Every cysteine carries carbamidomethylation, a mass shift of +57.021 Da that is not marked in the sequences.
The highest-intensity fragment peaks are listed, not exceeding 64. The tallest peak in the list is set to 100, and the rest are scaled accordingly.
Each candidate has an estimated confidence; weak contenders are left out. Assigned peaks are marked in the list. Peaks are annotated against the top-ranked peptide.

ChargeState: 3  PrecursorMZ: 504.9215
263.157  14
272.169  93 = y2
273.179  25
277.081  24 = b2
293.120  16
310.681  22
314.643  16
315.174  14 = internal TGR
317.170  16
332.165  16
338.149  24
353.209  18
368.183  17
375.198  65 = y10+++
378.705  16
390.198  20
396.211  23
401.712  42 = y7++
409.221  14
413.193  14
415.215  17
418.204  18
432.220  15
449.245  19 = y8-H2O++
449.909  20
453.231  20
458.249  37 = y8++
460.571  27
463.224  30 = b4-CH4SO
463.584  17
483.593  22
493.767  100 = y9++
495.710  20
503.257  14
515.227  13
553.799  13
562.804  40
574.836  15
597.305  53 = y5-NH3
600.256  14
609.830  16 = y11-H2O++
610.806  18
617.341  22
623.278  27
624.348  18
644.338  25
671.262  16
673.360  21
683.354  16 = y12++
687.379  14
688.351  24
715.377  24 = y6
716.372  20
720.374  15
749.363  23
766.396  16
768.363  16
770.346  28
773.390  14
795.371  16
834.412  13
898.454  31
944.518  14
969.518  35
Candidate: M[+15.9949]ELHALSTGREPR (0.99)
Elemental formula: C62H105N21O21S | Backbone bonds with an ion: 8 of 12 | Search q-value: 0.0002 | Residues the ladder does not order: T8-E11, P12-R13

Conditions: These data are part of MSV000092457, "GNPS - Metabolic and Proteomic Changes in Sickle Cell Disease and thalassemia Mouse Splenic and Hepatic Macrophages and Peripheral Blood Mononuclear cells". This one is from Mus musculus. The study asks how macrophage metabolism and proteome are reprogrammed in two mouse models of beta-globin disorders: Berkeley sickle cell mice (Berk-ss) and beta-thalassemia mice (Hbbth3/+). Both are compared with background C57BL6/J mice. Spleen macrophages, liver macrophages and peripheral blood mononuclear cells were profiled by metabolomics and proteomics. Sample details: material: spleen macrophages; health: beta-thalassemia; genotype: Hbbth3/+ (heterozygous beta1/beta2 globin deletion). Enzymatic digestion was performed using trypsin. Instrument | timsTOF Pro 2.